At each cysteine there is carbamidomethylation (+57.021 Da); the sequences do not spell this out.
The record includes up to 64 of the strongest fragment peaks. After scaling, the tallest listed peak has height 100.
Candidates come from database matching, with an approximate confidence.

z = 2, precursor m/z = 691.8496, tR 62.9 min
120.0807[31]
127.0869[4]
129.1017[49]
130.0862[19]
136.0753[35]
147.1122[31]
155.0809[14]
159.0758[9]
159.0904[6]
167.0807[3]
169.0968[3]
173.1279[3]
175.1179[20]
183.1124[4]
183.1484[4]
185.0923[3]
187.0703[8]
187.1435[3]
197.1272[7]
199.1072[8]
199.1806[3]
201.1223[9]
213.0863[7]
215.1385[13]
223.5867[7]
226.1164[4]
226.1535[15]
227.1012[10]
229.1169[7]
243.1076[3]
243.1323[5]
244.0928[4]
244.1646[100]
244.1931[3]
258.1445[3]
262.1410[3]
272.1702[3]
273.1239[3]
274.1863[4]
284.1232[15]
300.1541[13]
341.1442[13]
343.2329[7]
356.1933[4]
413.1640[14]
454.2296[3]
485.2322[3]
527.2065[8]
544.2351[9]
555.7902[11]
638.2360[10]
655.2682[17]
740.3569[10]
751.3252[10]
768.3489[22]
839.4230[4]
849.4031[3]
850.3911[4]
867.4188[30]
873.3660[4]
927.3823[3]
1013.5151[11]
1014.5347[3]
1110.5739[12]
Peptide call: (ac)-MVPGEENQLVPK
Estimated confidence: 99%
Theoretical neutral mass: 1381.6912 Da; Protein's organism: Mus musculus; Order not shown by the fragments: M1-V2, G4-Q8
Ions assigned: 129.1017 y1-H2O, 130.0862 y1-NH3, 147.1122 y1, 226.1535 y2-H2O, 244.1646 y2, 273.1239 b2, 284.1232 internal-PGE, 343.2329 y3, 356.1933 internal-NQL, 413.1640 internal-PGEE, 485.2322 internal-ENQL, 527.2065 internal-PGEEN, 555.7902 y10++, 655.2682 internal-PGEENQ, 927.3823 b8, 1013.5151 y9, 1110.5739 y10

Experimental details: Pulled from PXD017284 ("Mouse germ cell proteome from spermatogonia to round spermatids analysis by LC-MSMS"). Species of origin: Mus musculus. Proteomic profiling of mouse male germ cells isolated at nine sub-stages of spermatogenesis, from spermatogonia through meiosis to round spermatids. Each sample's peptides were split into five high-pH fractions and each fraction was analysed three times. Sample conditions: material: male germ cells; fraction: fraction 1. Enzymatic digestion was performed using trypsin. Instrument and fragmentation method: Q Exactive HF, HCD.